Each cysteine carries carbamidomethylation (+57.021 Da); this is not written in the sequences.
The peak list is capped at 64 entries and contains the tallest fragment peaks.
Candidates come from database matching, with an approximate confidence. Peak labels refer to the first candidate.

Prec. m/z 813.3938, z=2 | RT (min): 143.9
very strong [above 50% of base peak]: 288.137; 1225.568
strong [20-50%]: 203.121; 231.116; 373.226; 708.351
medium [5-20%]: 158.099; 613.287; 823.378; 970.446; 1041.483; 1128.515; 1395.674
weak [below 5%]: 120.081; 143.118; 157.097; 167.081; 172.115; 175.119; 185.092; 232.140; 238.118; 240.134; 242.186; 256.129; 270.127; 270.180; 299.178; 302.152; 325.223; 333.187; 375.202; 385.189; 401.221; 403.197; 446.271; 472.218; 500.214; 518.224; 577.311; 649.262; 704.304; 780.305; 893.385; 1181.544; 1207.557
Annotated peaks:
120.081 → imm. F
157.097 → int(VG)
167.081 → int(PS-H2O)
175.119 → y1
185.092 → int(PS)
203.121 → a2
231.116 → b2
232.140 → y2
238.118 → int(PSA-H2O)
256.129 → int(PSA)
270.127 → b3-H2O
270.180 → int(VGL)
288.137 → b3
333.187 → y3
373.226 → a4
401.221 → b4
403.197 → int(PSAF)
446.271 → y4
518.224 → int(PSAFD)
577.311 → y5
613.287 → y11++
649.262 → int(PSAFDM)
708.351 → y6
823.378 → y7
970.446 → y8
1041.483 → y9
1128.515 → y10
1207.557 → y11-H2O
1225.568 → y11
1395.674 → y13
Match: MVGLPSAFDMMLTGR (secure)
Mods: none | Precursor mass error: -2.8 ppm | Backbone bonds with an ion: 13 of 14 | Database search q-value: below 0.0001 | Precursor neutral mass: 1624.773 Da

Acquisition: The biological source of the sample is Dicentrarchus labrax. Conditions of this sample: material: liver; time: 85 days of feeding. The proteins had been digested by trypsin. Spectra were acquired on Q Exactive.